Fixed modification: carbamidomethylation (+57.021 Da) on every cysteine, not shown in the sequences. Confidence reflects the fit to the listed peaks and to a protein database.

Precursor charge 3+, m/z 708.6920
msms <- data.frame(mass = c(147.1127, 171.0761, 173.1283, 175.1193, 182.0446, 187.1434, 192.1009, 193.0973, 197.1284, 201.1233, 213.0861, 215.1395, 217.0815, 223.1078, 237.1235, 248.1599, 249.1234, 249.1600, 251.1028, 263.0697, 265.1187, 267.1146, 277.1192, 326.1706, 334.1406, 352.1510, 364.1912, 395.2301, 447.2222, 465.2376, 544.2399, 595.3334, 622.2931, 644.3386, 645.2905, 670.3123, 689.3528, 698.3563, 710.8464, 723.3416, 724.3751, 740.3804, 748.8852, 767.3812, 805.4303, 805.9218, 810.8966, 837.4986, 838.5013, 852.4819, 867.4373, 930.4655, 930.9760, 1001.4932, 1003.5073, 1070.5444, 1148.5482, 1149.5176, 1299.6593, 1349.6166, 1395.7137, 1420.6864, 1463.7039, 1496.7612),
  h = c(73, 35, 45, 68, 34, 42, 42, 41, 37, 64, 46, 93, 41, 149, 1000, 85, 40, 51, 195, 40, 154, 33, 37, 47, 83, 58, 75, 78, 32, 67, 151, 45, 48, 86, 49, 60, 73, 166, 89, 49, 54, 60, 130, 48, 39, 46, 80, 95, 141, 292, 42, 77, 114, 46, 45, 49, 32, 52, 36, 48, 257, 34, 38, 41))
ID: TYSYLTPDLW[+31.9898]KETVFTK
Estimated probability: 0.90
PTMs: dioxidation on W10 | Matched intensity: 67% | Protein's organism: Homo sapiens | Observed mass: 2123.054 Da | Residues the ladder does not order: T1-Y2, P7-L9, T13-V14
Ion assignments: a2 (237.12); y7 (852.48); y11 (1395.71); int. YS (251.10); y11^2 (698.36); b2 (265.12); int. PDLW[+31.9898] (544.24); int. YS-CO (223.11); y12^2 (748.89); int. LT (215.14); y2 (248.16); b3-H2O (334.14); y3 (395.23); y15^2 (930.47); y11-H2O^2 (689.35); y1 (147.11); int. TV (201.12); y12-NH3^2 (740.38); b3 (352.15); y6 (724.38); y8 (1070.54); int. PDL (326.17); int. PD (213.09); y5 (595.33); y16-NH3^2 (1003.51); int. TV-CO (173.13); int. LT-CO (187.14); y12 (1496.76); int. FT (249.12); y13^2 (805.43); int. LT-H2O (197.13)

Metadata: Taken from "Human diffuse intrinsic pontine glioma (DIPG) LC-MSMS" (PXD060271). This sample is of Homo sapiens origin. Conditions of this sample: material: cells; extract: anti-Flag immunoprecipitation. For digestion, trypsin was used. The fragmentation method was HCD, and the measurements were made on Q Exactive HF.